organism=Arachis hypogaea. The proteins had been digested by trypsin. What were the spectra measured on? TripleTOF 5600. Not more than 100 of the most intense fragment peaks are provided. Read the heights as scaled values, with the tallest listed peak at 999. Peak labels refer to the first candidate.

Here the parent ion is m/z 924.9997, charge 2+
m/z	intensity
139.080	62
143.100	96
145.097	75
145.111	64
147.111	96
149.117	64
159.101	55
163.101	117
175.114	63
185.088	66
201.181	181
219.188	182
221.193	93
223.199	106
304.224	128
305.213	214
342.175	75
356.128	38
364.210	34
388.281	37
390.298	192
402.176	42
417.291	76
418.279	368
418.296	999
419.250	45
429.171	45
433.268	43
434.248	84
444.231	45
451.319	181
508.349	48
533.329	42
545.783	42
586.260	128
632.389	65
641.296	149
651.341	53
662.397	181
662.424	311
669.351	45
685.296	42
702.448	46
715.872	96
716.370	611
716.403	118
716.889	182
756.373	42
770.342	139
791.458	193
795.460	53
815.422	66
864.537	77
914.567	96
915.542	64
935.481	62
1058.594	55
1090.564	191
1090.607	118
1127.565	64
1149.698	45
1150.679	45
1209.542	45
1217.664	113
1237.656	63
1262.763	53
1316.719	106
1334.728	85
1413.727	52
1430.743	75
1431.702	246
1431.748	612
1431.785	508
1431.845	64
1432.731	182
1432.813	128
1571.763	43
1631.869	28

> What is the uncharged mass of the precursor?
With 1.00728 as the proton mass, (m/z − 1.00728) × 2 = 1847.985 Da.

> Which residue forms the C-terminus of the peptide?
It is lysine (K).

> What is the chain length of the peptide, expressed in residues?
The peptide is 12 residues long.

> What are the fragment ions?
451.319 -> y1 +K(itraq8) | 508.349 -> y2 +G | 662.424 -> y4 +PG | 791.458 -> y5 +E | 1090.564 -> y8 +PSD | 545.783 -> y8(2+) | 1237.656 -> y9 +F | 1431.748 -> y11 +PP | 716.370 -> y11(2+) | 418.296 -> b1 +(itraq8)-L | 1058.594 -> b7 | 1413.727 -> y11-H2O | 390.298 -> a1 | 641.296 -> int. PPFPSD | 305.213 -> intact tag

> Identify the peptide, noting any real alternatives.
(itraq8)-LPPFPSDEPGGK(itraq8)
Assignment confidence: 0.98
Close rivals: none close